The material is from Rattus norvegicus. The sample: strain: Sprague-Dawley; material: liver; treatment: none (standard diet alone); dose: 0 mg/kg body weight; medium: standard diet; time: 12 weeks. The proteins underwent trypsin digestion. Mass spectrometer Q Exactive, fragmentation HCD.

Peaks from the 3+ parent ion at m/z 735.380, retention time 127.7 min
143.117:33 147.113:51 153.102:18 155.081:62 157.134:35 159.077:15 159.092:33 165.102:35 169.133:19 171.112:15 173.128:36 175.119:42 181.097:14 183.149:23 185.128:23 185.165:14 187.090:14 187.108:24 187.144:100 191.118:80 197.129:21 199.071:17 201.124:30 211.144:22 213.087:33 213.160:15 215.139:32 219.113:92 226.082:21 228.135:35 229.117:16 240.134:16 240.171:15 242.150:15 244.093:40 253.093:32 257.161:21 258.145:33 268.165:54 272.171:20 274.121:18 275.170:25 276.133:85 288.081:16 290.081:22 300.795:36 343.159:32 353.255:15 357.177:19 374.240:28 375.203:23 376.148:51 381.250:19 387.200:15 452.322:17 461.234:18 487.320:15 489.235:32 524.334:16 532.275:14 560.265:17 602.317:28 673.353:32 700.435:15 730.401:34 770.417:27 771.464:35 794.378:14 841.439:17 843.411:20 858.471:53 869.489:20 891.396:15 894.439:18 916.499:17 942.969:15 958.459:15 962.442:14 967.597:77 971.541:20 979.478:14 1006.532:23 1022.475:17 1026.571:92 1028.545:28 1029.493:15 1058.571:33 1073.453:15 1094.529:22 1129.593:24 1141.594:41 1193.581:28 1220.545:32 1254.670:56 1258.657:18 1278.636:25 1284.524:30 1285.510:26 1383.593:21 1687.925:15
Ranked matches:
1) IAPDYILC[+57.0215]EASLQDQIVQK: 99%
PTMs: carbamidomethylation on C8 | Theoretical neutral mass: 2203.1195 Da | Precursor neutral mass: 2203.118 Da | Cleavage: one end was not made by the enzyme | Residues whose order the peaks leave open: I1-A2, P3-Y5, L7-C8, E9-A10, D14-Q15
Peak assignments: 147.11 y1, 275.17 y2, 374.24 y3, 487.32 y4, 730.40 y6, 858.47 y7, 971.54 y8, 1058.57 y9, 1258.66 y11, 185.13 b2, 560.27 b5, 673.35 b6, 257.16 y2-H2O, 258.15 y2-NH3, 841.44 y7-NH3, 157.13 a2, 532.28 a5